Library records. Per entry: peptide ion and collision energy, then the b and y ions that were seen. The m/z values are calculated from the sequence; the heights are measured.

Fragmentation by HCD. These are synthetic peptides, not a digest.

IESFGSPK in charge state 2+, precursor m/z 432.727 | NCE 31
147.113	37	y1
243.134	48	b2
244.166	73	y2
330.166	9	b3
331.198	21	y3
376.185	2	y7++
388.219	9	y4
534.256	3	b5
535.287	8	y5
622.320	100	y6
751.362	58	y7

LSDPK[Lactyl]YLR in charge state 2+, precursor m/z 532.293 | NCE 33
175.119	34	y1
201.123	100	b2
288.203	13	y2
316.150	26	b3
413.203	7	b4
451.266	37	y3

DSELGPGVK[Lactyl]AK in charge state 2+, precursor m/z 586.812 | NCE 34
147.113	15	y1
203.066	16	b2
218.150	7	y2
332.109	28	b3
336.208	13	y6++
364.719	2	y7++
418.266	29	y3
421.261	1	y8++
445.193	3	b4
502.214	2	b5
517.334	5	y4
574.356	7	y5
671.409	61	y6
728.430	100	y7
841.514	29	y8
970.557	4	y9

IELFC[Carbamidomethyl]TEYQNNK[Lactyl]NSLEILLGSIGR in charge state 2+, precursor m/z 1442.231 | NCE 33
175.119	35	y1
232.140	26	y2
243.134	40	b2
489.278	100	y5
602.362	73	y6
715.446	67	y7
828.530	38	y8
957.573	20	y9
1157.689	18	y11
1271.732	30	y12

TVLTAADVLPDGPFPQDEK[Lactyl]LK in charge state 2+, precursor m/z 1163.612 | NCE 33
147.113	7	y1
201.123	20	b2
260.197	6	y2
314.207	10	b3
415.255	8	b4
460.313	5	y3
486.292	7	b5
557.329	7	b6
589.356	12	y4
672.356	21	b7
704.383	8	y5
721.862	3	y12++
771.425	9	b8
778.404	4	y13++
929.494	65	y7
1076.562	8	y8
1173.615	8	y9
1230.636	61	y10
1345.663	9	y11
1442.716	100	y12
1555.800	21	y13
1654.869	4	y14
1769.896	5	y15

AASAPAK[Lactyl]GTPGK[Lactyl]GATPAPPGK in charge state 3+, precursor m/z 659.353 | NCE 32
143.081	18	b2
147.113	6	y1
204.134	5	y2
230.114	14	b3
283.668	12	y6++
301.151	8	b4
301.187	17	y3
334.192	5	y7++
398.203	2	b5
398.240	100	y4
469.277	11	y5
498.280	3	y10++
526.790	1	y11++
566.330	52	y6
575.317	25	y12++
591.312	1	b12++
619.822	1	b13++
625.841	1	y13++
654.351	2	y14++
655.341	1	b14++
667.377	17	y7
669.357	8	b7
726.378	2	b8
738.414	8	y8
754.391	1	b16++
754.409	1	y15++
795.436	29	y9
827.426	9	b9
838.436	4	b18++
838.454	4	y17++
924.479	1	b10
981.500	3	b11
995.552	2	y10
1052.573	2	y11
1149.626	10	y12
1238.638	1	b13
1307.695	3	y14
1309.675	1	b14
1410.722	1	b15
1578.849	1	y16

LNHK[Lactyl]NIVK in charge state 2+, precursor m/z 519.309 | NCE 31
147.113	100	y1
228.134	2	b2
246.181	1	y2
283.158	24	b4++
340.180	49	b5++
359.265	9	y3
365.193	18	b3
405.745	1	y6++
446.256	1	b7++
462.767	1	y7++
473.308	11	y4
565.309	26	b4
673.424	22	y5
679.352	78	b5
792.436	1	b6
891.505	22	b7